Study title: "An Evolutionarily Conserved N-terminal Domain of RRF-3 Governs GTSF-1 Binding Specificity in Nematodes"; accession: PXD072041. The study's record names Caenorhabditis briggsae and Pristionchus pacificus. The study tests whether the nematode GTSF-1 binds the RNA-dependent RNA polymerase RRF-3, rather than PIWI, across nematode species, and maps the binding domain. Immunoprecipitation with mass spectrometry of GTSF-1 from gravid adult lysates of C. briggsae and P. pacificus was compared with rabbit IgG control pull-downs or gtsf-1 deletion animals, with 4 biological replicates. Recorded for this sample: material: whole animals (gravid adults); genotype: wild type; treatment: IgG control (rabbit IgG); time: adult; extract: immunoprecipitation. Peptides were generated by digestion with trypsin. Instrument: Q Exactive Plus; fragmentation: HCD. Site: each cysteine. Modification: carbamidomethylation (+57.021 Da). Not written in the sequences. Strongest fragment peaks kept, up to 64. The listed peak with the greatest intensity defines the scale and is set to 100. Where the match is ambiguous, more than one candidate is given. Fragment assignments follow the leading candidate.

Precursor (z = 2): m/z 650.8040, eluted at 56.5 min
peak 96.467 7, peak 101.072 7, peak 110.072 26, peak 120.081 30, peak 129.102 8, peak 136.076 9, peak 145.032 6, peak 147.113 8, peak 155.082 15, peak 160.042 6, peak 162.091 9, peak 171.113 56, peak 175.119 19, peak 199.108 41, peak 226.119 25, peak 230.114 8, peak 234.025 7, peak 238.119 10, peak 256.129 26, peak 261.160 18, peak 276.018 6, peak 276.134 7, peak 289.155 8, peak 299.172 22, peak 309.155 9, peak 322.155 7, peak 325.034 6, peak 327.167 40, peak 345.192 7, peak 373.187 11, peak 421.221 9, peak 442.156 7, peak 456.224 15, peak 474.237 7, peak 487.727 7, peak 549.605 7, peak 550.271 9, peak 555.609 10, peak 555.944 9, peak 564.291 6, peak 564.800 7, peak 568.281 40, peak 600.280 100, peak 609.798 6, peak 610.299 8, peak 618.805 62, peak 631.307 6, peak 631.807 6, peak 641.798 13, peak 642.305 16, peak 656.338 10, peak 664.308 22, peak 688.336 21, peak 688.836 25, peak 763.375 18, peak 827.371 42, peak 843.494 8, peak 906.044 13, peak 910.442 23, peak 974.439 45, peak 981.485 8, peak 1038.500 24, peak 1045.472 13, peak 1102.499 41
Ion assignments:
ion	m/z
y10++	600.280
precursor-CH4SO++	618.805
a2	171.113
y7	974.439
y6	827.371
b2	199.108
y9	1102.499
y10-CH4SO++	568.281
b4	327.167
Imm-F	120.081
b3	256.129
internal PGA	226.119
y9-CH4SO	1038.500
y7-CH4SO	910.442
a4	299.172
y5	664.308
y1	175.119
y6-CH4SO	763.375
precursor-H2O++ isotope	642.305
b5-H2O	456.224
internal PG	155.082
precursor-H2O++	641.798
y8	1045.472
internal PGAF	373.187
b3-H2O	238.119
y4	550.271
b4-H2O	309.155
Imm-Y	136.076
y3	421.221
y8-CH4SO	981.485
b5	474.237
y7++	487.727
y2	322.155
internal GAF	276.134
Peptide call: TPGAFYNEVM[+15.9949]R, probability 0.99
Formula: C57H85N15O18S | Calculated monoisotopic mass: 1299.5918 Da | Error: +1.3 ppm | Intensity explained: 75%